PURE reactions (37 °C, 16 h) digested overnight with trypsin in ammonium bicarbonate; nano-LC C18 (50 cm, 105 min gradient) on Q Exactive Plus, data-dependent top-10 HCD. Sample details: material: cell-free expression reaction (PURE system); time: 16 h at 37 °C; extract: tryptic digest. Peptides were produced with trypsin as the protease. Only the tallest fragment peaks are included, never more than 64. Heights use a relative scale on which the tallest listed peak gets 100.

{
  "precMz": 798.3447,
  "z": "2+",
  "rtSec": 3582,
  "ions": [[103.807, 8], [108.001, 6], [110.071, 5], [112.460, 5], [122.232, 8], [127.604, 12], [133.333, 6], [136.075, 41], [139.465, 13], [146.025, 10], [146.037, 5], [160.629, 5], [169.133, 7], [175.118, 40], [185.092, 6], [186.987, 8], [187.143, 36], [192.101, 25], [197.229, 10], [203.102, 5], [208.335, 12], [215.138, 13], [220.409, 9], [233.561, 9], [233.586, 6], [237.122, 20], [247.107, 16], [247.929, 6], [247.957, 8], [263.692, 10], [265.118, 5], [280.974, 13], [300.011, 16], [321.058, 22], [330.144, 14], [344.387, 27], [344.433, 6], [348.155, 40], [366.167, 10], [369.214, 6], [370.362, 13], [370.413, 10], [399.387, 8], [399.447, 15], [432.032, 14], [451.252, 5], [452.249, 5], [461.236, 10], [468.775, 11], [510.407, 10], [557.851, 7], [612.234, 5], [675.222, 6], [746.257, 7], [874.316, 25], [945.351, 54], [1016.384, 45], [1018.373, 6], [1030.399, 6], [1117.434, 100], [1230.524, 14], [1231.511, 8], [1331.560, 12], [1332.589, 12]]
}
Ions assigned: 1117.43 is y9 | 945.35 is y7 | 1016.38 is y8 | 136.08 is imm(Y) | 175.12 is y1 | 348.16 is b3-H2O | 187.14 is internal-TI-CO | 874.32 is y6 | 237.12 is a2 | 247.11 is b2-H2O | 1230.52 is y10 | 215.14 is internal-TI | 1331.56 is y11 | 366.17 is b3 | 461.24 is b4-H2O | 746.26 is y5 | 185.09 is internal-TT-H2O | 675.22 is y4 | 265.12 is b2 | 203.10 is internal-TT
Rank 1: YTTITAAQAC[+119.0041]YDR
Estimated probability: 85%
Competing matches: anything else (15%)
Modifications: cysteinylation on C10
Elemental formula: C66H102N18O24S2
Calculated monoisotopic mass: 1594.6756 Da
Precursor error: -0.5 ppm
Matched intensity: 54%
Protein match: DNA polymerase (2, P03680)
Measured neutral mass: 1594.675 Da
Order not shown by the fragments: Y1-T2, C10-D12